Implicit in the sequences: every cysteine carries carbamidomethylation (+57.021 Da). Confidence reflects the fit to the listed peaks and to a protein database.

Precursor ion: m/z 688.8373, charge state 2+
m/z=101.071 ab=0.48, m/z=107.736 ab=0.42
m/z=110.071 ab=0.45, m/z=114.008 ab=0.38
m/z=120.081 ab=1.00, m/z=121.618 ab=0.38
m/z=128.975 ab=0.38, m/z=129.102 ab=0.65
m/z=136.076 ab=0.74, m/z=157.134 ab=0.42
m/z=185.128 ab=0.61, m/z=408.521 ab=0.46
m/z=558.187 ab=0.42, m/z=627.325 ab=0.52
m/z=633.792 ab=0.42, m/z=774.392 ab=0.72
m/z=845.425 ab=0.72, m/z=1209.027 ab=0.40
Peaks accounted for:
627.33 → y5+
774.39 → y6+ +F
845.43 → y7+ +A
185.13 → b2+ +IA
157.13 → a2+
120.08 → F immonium
Leading candidate: IAAM[+15.9949]EAFASFFR (0.90)
Modified residues: oxidation on M4; Molecular formula: C64H93N15O17S; Theoretical neutral mass: 1375.6595 Da; Mass error: +0.4 ppm; Matched intensity: 42%; Bonds covered: 4 of 11; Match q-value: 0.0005; Organism: Aspergillus brasiliensis; Observed mass: 1375.660 Da; Residues the ladder does not order: I1-A2, A3-E5, A8-R12

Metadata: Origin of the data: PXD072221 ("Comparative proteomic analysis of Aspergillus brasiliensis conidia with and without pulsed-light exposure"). Origin (species): Aspergillus brasiliensis CBS 101740. Sample details: strain: CBS 101740; material: conidia; treatment: pulsed light; dose: 1.24 J/cm2. Protease: trypsin. MS used: Q Exactive HF.